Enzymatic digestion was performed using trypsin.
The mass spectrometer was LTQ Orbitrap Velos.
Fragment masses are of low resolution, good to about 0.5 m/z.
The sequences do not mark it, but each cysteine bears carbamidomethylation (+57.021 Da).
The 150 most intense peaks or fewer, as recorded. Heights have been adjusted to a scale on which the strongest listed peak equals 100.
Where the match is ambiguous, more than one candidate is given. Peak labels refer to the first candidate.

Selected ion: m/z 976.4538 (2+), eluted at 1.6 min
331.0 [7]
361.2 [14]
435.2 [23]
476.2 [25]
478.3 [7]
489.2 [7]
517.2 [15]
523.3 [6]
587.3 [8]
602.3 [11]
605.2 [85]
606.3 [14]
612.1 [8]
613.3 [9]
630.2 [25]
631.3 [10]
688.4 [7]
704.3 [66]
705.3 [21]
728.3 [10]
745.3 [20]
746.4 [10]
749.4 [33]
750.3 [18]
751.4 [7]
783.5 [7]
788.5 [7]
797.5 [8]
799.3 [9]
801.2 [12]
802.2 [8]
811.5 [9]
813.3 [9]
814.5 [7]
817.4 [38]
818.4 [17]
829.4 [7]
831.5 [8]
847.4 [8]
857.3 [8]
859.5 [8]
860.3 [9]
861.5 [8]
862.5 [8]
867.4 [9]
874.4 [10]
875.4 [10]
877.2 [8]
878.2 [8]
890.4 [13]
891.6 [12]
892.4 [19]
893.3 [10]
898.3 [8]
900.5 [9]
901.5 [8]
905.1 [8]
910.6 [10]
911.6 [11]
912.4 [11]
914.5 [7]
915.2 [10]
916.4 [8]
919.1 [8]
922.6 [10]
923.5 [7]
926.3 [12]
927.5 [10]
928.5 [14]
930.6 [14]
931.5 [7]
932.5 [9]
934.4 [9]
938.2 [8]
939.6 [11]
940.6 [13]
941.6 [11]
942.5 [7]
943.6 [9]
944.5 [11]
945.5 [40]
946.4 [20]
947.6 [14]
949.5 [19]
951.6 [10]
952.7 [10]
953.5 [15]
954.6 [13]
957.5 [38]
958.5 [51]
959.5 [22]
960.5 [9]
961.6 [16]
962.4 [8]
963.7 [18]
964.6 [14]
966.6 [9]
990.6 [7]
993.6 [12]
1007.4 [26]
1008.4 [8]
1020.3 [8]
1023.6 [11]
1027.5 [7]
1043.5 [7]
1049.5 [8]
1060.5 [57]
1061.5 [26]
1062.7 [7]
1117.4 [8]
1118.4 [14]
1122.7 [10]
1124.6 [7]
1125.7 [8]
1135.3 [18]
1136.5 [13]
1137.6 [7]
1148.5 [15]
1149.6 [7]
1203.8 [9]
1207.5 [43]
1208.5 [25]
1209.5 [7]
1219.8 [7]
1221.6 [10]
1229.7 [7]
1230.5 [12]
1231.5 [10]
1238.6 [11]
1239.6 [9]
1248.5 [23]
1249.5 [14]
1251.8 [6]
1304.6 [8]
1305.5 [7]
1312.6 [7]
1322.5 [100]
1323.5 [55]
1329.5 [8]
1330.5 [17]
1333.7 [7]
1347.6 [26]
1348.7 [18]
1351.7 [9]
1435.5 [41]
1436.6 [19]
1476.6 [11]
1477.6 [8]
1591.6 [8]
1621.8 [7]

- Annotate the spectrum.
  361.2,y3 +SVR
476.2,y4 +D
605.2,y5 +E
704.3,y6 +V
817.4,y7 +L
945.5,y8 +Q
1060.5,y9 +D
1207.5,y10 +F
1322.5,y11 +D
1435.5,y12 +L
1621.8,y13 +W
811.5,y13^2+
331.0,b3 +TND
517.2,b4 +W
630.2,b5 +L
745.3,b6 +D
892.4,b7 +F
1007.4,b8 +D
1135.3,b9 +Q
1248.5,b10 +L
1347.6,b11 +V
1476.6,b12 +E
1591.6,b13 +D
799.3,y7-H2O
928.5,y8-NH3
1043.5,y9-NH3
1304.6,y11-H2O
613.3,b5-NH3
1117.4,b9-H2O
1118.4,b9-NH3
1230.5,b10-H2O
1329.5,b11-H2O
1330.5,b11-NH3
489.2,a4
602.3,a5
606.3,y5 13C
631.3,b5 13C
705.3,y6 13C
746.4,b6 13C
818.4,y7 13C
893.3,b7 13C
946.4,y8 13C
1008.4,b8 13C
1061.5,y9 13C
1136.5,b9 13C
1208.5,y10 13C
1249.5,b10 13C
1323.5,y11 13C
1348.7,b11 13C
1436.6,y12 13C
1477.6,b12 13C

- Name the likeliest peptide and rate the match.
  1. TNDWLDFDQLVEDSVR (prob. 99%)

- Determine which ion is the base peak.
  Ion: y11. m/z: 1322.5. Corresponds to the last 11 residues (DFDQLVEDSVR), charge 1+.